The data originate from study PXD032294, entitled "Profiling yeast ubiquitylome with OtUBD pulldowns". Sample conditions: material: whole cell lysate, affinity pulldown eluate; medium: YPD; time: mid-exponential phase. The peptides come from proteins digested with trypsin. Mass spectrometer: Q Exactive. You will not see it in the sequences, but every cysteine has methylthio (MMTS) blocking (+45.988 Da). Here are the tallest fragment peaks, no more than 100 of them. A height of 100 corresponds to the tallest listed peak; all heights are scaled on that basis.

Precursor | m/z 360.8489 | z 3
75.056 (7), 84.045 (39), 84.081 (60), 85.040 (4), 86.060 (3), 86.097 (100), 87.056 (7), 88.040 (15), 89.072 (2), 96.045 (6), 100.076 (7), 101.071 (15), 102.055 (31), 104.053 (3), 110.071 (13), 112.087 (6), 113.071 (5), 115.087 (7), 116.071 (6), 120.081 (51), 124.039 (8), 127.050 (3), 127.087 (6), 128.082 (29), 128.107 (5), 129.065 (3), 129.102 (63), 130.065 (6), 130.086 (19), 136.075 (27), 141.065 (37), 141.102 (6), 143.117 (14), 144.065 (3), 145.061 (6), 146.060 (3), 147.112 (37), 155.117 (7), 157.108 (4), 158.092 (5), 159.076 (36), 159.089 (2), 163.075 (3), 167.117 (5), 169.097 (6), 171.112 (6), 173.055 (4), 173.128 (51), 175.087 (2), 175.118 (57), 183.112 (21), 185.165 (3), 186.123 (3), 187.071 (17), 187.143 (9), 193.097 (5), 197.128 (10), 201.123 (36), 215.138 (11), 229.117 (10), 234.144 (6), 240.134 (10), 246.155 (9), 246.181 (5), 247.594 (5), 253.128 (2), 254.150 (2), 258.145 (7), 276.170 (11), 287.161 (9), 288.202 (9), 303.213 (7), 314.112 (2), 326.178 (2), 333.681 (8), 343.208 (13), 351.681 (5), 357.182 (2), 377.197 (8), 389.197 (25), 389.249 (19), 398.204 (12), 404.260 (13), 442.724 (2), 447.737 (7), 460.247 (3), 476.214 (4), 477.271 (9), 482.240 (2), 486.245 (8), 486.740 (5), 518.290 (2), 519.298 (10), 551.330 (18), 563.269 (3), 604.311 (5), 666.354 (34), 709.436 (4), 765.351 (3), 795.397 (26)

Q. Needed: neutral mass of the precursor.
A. 1079.525 Da, i.e. (m/z − 1.00728) × 3.

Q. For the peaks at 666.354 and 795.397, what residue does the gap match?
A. With a residue mass of 129.043, glutamate (E) matches the gap of 129.043.

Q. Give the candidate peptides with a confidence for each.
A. GEVEDFTKR - 99%

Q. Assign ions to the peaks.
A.
m/z 175.118: y1
m/z 303.213: y2
m/z 404.260: y3
m/z 551.330: y4
m/z 276.170: y4++
m/z 666.354: y5
m/z 333.681: y5++
m/z 795.397: y6
m/z 398.204: y6++
m/z 447.737: y7++
m/z 187.071: b2
m/z 157.108: y1-H2O
m/z 158.092: y1-NH3
m/z 389.197: y6-H2O++
m/z 159.076: a2
m/z 258.145: a3
m/z 84.045: E-H2O immonium
m/z 84.081: K-NH3 immonium
m/z 88.040: D immonium
m/z 102.055: E immonium
m/z 112.087: R-NH3 immonium
m/z 120.081: F immonium

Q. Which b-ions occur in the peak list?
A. b2.

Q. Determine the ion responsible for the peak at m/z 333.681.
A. For m/z 333.681, the assignment is y5++: the last 5 residues (DFTKR), charge 2+.